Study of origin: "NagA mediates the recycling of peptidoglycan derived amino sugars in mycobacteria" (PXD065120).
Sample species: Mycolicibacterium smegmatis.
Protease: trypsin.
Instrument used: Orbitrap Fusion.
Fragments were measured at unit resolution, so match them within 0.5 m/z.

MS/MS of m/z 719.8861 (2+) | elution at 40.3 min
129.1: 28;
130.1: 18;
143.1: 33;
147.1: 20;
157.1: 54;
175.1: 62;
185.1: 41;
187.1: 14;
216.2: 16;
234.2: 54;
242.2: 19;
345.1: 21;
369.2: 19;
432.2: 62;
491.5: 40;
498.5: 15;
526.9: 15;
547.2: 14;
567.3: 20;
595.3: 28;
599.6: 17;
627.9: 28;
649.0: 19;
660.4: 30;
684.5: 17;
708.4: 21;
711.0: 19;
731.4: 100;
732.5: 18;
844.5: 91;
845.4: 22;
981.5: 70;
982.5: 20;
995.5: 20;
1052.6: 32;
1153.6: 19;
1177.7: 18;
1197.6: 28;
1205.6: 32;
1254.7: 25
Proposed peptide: AITTAHLALDAADR
Estimated confidence: 99%
Runners-up: -
Chemical formula: C61H103N19O21
Calculated monoisotopic mass: 1437.7576 Da
Error: +0.0 ppm
Share of listed intensity explained: 70%
Cleavages seen: 11 of 13
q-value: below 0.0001
Species: Mycolicibacterium smegmatis
Residues whose order the peaks leave open: A11-D13
Marked peaks:
a2: 157.1
y1: 175.1
b2: 185.1
b4-H2O: 369.2
y4: 432.2
y9^2: 491.5
y10^2: 526.9
y5: 547.2
a6: 567.3
b6: 595.3
y12^2: 627.9
y6: 660.4
y13^2: 684.5
b7: 708.4
prec-H2O^2: 711.0
y7: 731.4
y7+i: 732.5
y8: 844.5
y8+i: 845.4
y9: 981.5
y9+i: 982.5
y10: 1052.6
y11: 1153.6
y12: 1254.7